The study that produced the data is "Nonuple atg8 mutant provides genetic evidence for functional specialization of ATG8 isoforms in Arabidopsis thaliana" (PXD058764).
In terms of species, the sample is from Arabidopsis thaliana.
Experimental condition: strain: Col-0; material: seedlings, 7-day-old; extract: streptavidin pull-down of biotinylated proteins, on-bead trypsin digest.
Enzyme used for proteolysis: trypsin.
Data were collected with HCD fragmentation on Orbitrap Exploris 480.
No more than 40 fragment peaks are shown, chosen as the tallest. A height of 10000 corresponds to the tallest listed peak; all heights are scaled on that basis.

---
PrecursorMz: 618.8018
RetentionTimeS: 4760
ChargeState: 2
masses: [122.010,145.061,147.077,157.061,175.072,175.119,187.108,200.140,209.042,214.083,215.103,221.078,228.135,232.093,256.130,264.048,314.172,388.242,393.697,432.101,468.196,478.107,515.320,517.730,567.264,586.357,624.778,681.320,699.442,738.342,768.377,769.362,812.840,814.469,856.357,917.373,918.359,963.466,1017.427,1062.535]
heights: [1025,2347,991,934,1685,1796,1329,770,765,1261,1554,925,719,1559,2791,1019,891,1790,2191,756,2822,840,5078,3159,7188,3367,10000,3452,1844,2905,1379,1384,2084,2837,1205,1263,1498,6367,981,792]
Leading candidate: SSVC(+45.99)DIAPTGLK (confident, 99%)
Elemental formula: C51H89N13O18S2; Theoretical neutral mass: 1235.5890 Da; Precursor mass error: +0.0 ppm; Intensity explained: 30%; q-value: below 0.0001; Observed mass: 1235.589 Da
Fragment ions: [(515.32, "y5"), (586.36, "y6"), (699.44, "y7"), (814.47, "y8"), (963.47, "y9"), (1062.54, "y10"), (175.07, "b2"), (157.06, "b2-H2O"), (256.13, "b3-H2O"), (147.08, "a2")]